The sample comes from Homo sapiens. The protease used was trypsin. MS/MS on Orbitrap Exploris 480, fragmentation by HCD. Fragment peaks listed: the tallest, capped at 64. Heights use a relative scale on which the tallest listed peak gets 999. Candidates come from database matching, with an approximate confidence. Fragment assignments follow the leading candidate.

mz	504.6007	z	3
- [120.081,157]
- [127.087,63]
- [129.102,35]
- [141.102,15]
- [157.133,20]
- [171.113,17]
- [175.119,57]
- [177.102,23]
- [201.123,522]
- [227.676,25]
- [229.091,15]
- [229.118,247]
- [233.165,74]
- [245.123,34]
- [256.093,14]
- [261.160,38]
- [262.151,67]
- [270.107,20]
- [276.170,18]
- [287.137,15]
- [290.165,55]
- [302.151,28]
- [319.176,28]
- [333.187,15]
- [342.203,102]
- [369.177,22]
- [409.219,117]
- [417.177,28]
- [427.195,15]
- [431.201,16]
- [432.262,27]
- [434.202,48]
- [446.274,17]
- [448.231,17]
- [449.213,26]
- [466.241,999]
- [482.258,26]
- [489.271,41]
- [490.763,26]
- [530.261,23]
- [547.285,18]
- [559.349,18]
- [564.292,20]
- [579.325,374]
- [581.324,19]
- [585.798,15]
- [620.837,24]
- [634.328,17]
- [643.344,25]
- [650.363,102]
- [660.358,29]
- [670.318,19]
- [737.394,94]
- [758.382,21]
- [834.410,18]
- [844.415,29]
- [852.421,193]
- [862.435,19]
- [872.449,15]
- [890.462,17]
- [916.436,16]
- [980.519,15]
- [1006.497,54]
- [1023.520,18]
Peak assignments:
  175.12 y_1
  262.15 y_2
  409.22 y_3
  466.24 y_4
  579.33 y_5
  290.17 y_5++
  650.36 y_6
  737.39 y_7
  852.42 y_8
  1023.52 y_9
  585.80 y_10++
  229.12 b_2
  342.20 b_3
  489.27 b_4
  862.44 b_7
  245.12 y_2-NH3
  448.23 y_4-H2O
  449.21 y_4-NH3
  834.41 y_8-H2O
  1006.50 y_9-NH3
  643.34 b_5-NH3
  844.42 b_7-H2O
  916.44 b_8-NH3
  201.12 a_2
  171.11 internal IG
  233.17 internal LF-CO
  261.16 internal LF
  287.14 internal K(+43.01)D
  319.18 internal FK(+43.01)
  432.26 internal LFK(+43.01)
  434.20 internal FK(+43.01)D
  547.29 internal LFK(+43.01)D
  120.08 imm. F
Leading candidate: DLLFK(+43.01)DSAIGFSR
Confidence: fairly confident
Molecular formula: C68H106N18O21
Matched intensity: 84%
Bonds covered: 11 of 12
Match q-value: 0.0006
Source protein: Lactotransferrin (LTF, P02788)
Protein positions: 316-328
Taxon: Homo sapiens
Measured neutral mass: 1510.780 Da
Residues the ladder does not order: D1-L2